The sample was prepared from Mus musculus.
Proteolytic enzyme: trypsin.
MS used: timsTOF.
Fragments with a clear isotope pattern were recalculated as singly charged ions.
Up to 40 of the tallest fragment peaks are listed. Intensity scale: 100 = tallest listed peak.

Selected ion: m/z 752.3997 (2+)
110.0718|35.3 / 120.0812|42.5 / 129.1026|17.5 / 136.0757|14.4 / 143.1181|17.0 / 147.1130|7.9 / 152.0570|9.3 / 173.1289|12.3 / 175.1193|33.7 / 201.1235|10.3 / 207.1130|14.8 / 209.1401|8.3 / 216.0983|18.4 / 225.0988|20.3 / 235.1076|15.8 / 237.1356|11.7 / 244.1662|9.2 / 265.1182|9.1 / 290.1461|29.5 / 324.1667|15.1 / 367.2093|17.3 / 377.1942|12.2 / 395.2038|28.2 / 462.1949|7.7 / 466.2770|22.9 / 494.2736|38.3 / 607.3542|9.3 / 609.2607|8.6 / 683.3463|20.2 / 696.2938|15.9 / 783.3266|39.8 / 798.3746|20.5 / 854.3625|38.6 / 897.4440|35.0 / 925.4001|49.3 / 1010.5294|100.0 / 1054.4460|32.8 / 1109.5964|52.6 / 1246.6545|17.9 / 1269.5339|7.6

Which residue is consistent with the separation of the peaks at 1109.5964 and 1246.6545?
The match is histidine (H): gap 137.0581, residue mass 137.0589.

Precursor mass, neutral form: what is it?
1502.785 Da; that is (m/z − 1.00728) times 2.

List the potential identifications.
GISHVIVDEIHER, 99%

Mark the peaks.
110.0718: immonium H
143.1181: a2
173.1289: IS-CO internal
175.1193: y1
201.1235: IS internal
209.1401: HV-CO internal
225.0988: SH internal
237.1356: HV internal
324.1667: SHV internal
367.2093: a4
377.1942: b4-H2O
395.2038: b4
466.2770: a5
494.2736: b5
607.3542: b6
683.3463: y5
798.3746: y6
897.4440: y7
1010.5294: y8
1109.5964: y9
1246.6545: y10